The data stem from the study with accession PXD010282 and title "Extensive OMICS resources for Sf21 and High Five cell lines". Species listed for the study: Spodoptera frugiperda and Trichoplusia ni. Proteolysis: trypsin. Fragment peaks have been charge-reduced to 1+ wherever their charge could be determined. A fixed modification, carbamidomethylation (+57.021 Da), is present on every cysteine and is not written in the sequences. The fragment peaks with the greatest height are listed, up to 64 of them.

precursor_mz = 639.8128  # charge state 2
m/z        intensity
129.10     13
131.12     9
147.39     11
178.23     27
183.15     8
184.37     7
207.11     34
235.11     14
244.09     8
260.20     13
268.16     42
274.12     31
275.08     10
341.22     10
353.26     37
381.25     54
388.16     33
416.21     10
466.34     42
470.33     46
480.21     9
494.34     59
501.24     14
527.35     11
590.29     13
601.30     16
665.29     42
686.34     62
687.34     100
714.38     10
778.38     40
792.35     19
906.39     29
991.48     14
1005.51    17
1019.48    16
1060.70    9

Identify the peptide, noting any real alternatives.
LCNILGQGEM[Oxidation]K
Chance of being right: 99%

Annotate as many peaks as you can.
129.10: y1-18; 274.12: b2; 388.16: b3; 480.21: y4; 501.24: b4; 601.30: y6-64; 665.29: y6; 714.38: y7-64; 778.38: y7; 1005.51: y9